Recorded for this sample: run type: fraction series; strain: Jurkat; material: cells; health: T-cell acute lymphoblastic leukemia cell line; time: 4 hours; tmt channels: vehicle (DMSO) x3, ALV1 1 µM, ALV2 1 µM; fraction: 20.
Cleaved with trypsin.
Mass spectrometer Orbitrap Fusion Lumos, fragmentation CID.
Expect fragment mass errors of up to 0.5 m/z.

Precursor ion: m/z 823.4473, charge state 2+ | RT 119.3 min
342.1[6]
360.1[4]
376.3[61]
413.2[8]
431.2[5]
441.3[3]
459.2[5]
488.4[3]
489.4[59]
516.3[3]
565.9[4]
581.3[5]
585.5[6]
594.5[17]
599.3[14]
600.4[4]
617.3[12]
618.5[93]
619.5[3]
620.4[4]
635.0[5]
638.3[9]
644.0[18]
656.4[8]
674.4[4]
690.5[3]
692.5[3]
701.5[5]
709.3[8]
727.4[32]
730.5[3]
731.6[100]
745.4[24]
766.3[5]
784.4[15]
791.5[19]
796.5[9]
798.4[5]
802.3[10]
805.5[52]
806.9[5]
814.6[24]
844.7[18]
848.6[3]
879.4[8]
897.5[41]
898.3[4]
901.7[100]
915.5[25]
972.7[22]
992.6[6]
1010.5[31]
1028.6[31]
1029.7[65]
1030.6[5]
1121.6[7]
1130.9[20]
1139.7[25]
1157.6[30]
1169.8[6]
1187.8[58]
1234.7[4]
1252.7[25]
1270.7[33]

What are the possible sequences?
EDDVGTGAGLLEIK(tmt)
Match confidence: very high
Could also be: none close

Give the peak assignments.
376.3 (y1), 489.4 (y2), 618.5 (y3), 731.6 (y4), 844.7 (y5), 901.7 (y6), 972.7 (y7), 1029.7 (y8), 1130.9 (y9), 565.9 (y9^2+), 1187.8 (y10), 594.5 (y10^2+), 644.0 (y11^2+), 701.5 (y12^2+), 360.1 (b3), 459.2 (b4), 516.3 (b5), 617.3 (b6), 674.4 (b7), 745.4 (b8), 802.3 (b9), 915.5 (b10), 1028.6 (b11), 1157.6 (b12), 1270.7 (b13), 1169.8 (y10-18), 585.5 (y10-18^2+), 342.1 (b3-18), 441.3 (b4-18), 599.3 (b6-18), 656.4 (b7-18), 727.4 (b8-18), 784.4 (b9-18), 897.5 (b10-18), 1010.5 (b11-18), 1139.7 (b12-18), 1252.7 (b13-18), 431.2 (a4), 488.4 (a5), 814.6 (precursor-18^2+), 619.5 (y3 13C), 1030.6 (y8 13C)